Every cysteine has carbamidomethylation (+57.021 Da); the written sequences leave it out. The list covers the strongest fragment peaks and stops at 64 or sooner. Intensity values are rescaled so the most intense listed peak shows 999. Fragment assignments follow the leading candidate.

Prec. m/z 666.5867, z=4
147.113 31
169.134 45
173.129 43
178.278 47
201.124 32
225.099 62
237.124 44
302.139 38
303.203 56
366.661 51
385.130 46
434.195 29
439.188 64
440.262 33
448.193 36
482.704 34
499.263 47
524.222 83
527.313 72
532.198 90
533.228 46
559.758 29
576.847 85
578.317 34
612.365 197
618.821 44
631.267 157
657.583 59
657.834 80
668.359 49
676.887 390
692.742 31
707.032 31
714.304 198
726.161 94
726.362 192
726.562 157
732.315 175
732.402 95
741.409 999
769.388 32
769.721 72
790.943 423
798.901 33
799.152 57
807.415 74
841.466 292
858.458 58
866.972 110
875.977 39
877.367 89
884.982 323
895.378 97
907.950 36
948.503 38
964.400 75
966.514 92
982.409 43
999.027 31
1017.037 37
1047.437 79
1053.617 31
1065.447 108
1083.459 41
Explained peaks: 147.113 y(1); 173.129 int. VT-CO; 201.124 int. VT; 225.099 b(2); 303.203 y(3); 366.661 b(6)++; 385.130 b(3); 439.188 b(7)-H2O++; 440.262 y(4); 448.193 b(7)++; 482.704 b(8)-H2O++; 527.313 y(10)++; 532.198 b(4); 533.228 b(9)-H2O++; 576.847 y(11)++; 612.365 y(12)++; 631.267 b(5); 676.887 y(13)++; 714.304 b(6)-H2O; 732.315 b(6); 732.402 y(14)-H2O++; 741.409 y(14)++; 790.943 y(15)++; 841.466 y(16)++; 875.977 y(17)-H2O++; 877.367 b(7)-H2O; 884.982 y(17)++; 895.378 b(7); 964.400 b(8)-H2O; 966.514 y(18)++; 982.409 b(8); 1017.037 y(19)++; 1053.617 y(10); 1065.447 b(9)-H2O; 1083.459 b(9)
Candidate: SHCFVTYSTVEEAVATRTALHGVK [secure]
Calculated mass: 2662.3173 Da
Mass error: +0.1 ppm
Bond coverage: 16 of 23
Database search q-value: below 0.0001
Measured neutral mass: 2662.318 Da
Residues whose order the peaks leave open: S1-H2, A15-L20, G22-V23

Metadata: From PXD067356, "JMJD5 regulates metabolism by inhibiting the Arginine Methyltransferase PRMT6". The study covers Homo sapiens and Mus musculus. The sample: genotype: JMJD5 catalytically dead mutant. Proteins were proteolysed with trypsin. Setup: Orbitrap Fusion Lumos, HCD.